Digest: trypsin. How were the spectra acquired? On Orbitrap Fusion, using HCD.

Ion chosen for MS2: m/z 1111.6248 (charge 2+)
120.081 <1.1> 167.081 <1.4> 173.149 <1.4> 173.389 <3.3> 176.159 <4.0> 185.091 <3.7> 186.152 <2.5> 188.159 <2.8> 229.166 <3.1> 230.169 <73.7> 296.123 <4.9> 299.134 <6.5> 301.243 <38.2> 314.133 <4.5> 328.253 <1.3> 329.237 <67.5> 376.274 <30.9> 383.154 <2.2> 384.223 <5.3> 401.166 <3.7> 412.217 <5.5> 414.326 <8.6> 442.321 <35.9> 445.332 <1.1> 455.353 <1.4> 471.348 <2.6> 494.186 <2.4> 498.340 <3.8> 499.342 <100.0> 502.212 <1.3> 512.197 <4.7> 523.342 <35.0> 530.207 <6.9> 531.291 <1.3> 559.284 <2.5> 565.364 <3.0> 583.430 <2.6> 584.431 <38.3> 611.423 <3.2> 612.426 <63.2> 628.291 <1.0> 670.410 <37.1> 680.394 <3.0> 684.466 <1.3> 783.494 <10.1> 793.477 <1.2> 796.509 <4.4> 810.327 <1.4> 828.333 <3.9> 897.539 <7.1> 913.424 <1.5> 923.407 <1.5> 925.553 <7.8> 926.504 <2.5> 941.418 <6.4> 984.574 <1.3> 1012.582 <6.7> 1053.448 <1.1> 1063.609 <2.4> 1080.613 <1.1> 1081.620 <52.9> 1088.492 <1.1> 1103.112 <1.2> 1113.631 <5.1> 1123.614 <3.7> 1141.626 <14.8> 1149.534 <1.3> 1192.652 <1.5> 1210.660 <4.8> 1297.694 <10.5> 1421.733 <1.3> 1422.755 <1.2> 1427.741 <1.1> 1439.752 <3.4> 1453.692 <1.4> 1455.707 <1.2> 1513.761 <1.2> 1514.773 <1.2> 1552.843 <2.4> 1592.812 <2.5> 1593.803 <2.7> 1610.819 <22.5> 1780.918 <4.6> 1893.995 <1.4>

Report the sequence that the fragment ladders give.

The precursor at m/z 1111.6248, charge 2+, has a neutral mass of 2221.235 Da.

Starting from water plus a proton (19.018), the y series reads from the C-terminus:
y1 376.274: +357.256 = K(+229.16)
y2 523.342: +147.068 = F
y3 670.410: +147.068 = F
y4 783.494: +113.084 = L/I
y5 897.539: +114.045 = N
y6 984.574: +87.035 = S
y7 1081.620: +97.046 = P
y8 1210.660: +129.040 = E
y9 1297.694: +87.034 = S
y11 1513.761: +216.067 = a gap (could be D + T, or E + S, in either order)
y12 1610.819: +97.058 = P
y14 1780.918: +170.099 = a gap (could be A + V, or G + L/I, in either order)
y15 1893.995: +113.077 = L/I
Spacing between the final y ion and MH+: 328.25 = V with the terminal +229.16

b-ion series, N-terminus onward, starting at 1.007 (a proton):
b1 329.237: +328.230 = V with the terminal +229.16
b2 442.321: +113.084 = L/I
b3 499.342: +57.021 = G
b4 612.426: +113.084 = L/I
b6 796.509: +184.083 = a gap (could be P + S, in either order)
b7 925.553: +129.044 = E
b8 1012.582: +87.029 = S
b9 1141.626: +129.044 = E
b(n) 1439.752: +298.126 = residues not identified by this step
b(n) 1552.843: +113.091 = L/I
Delta (MH+ - H2O - last b): 651.39 = residues not identified by this step

From b 796.509, y 1513.761 and the neutral mass: 87.02 = S

Matched peptide: [+229.1629]-VIGLPSESEPSNIFFK[+229.1629]. Calculated mass: 2221.240 Da. The steps do not tell L from I, so the letters chosen there are not shown by the ladders.

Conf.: 99%
Ions assigned: 120.081 (Imm-F), 167.081 (int. PS-H2O), 185.091 (int. PS), 230.169 (tag ion), 296.123 (int. PSE-H2O), 299.134 (int. PSN), 301.243 (a1), 314.133 (int. PSE), 329.237 (b1), 376.274 (y1), 401.166 (int. PSES), 412.217 (int. PSNI), 414.326 (a2), 442.321 (b2), 471.348 (a3), 499.342 (b3), 523.342 (y2), 530.207 (int. PSESE), 559.284 (int. PSNIF), 584.431 (a4), 612.426 (b4), 670.410 (y3), 783.494 (y4), 796.509 (b6), 897.539 (y5), 925.553 (b7), 984.574 (y6), 1012.582 (b8), 1063.609 (y7-H2O), 1081.620 (y7), 1103.112 (precursor-NH3++), 1113.631 (a9), 1123.614 (b9-H2O), 1141.626 (b9), 1192.652 (y8-H2O), 1210.660 (y8), 1297.694 (y9), 1421.733 (b12-H2O), 1439.752 (b12), 1513.761 (y11), 1514.773 (y11 13C), 1552.843 (b13), 1592.812 (y12-H2O), 1593.803 (y12-NH3), 1610.819 (y12), 1780.918 (y14), 1893.995 (y15)